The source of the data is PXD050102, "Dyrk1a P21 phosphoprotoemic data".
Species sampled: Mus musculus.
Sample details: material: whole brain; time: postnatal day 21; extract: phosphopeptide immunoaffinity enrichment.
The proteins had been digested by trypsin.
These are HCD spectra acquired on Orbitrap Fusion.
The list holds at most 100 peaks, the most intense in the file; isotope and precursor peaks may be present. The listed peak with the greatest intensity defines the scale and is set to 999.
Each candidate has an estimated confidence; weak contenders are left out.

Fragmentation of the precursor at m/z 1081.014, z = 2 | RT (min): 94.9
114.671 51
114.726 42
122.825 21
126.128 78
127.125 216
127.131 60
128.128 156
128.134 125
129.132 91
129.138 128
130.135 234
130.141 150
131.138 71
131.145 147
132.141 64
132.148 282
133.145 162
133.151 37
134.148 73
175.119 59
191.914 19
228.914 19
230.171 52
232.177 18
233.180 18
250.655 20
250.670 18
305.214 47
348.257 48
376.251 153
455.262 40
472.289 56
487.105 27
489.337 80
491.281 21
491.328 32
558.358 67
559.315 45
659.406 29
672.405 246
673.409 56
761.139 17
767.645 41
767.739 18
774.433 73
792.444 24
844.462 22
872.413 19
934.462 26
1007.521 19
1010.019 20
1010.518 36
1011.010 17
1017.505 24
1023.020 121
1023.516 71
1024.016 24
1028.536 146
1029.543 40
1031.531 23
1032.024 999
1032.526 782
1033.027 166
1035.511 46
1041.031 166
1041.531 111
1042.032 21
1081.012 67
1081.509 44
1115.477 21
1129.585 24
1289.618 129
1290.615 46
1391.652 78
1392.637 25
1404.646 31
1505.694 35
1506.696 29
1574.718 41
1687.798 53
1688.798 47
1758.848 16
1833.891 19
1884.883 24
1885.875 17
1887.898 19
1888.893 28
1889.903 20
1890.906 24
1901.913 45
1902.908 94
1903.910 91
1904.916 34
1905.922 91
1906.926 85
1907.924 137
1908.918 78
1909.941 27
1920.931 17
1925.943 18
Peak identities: 126.128: reporter ion | 127.125: reporter ion | 127.131: reporter ion | 128.128: reporter ion | 128.134: reporter ion | 129.132: reporter ion | 129.138: reporter ion | 130.135: reporter ion | 130.141: reporter ion | 131.138: reporter ion | 131.145: reporter ion | 132.141: reporter ion | 132.148: reporter ion | 133.145: reporter ion | 133.151: reporter ion | 134.148: reporter ion | 175.119: y1 | 305.214: whole tag | 348.257: a1 | 376.251: b1 | 455.262: y4-NH3 | 472.289: y4 | 489.337: b2 | 558.358: b3-H3PO4 | 559.315: y5 | 659.406: b4-H3PO4 | 672.405: y6 | 673.409: y6 isotope | 774.433: b5-H3PO4 | 844.462: y8 | 872.413: b5 | 934.462: b6-H3PO4 | 1010.518: y10-H2O | 1028.536: y10 | 1029.543: y10 isotope | 1032.024: p-H3PO4 2+ | 1032.526: p-H3PO4 2+ isotope | 1033.027: p-H3PO4 2+ 2nd isotope | 1035.511: b7-H3PO4 | 1081.012: p 2+ | 1081.509: p 2+ isotope | 1115.477: b7-H2O | 1129.585: y11 | 1289.618: y12 | 1290.615: y12 isotope | 1391.652: b11-H3PO4 | 1404.646: y13 | 1505.694: y14 | 1506.696: y14 isotope | 1574.718: y15-H3PO4 | 1687.798: y16-H3PO4 | 1688.798: y16-H3PO4 isotope
Candidate peptides:
#1 [TMTpro]-ALS[Phospho]TDC[Carbamidomethyl]TPSGDLSPLSR [99%]
Modifications: a TMTpro tag on the N-terminus, phosphorylation on S3 and carbamidomethylation on C6
Explained intensity: 75%
Bonds covered: 12 of 16
Source protein: Arf-GAP with GTPase, ANK repeat and PH domain-containing protein 2 (Agap2, Q3UHD9)
Position in protein: 800-816
Species: Mus musculus
Measured neutral mass: 2160.013 Da
Stretches of unproven order: P8-S9, G10-D11, P14-S16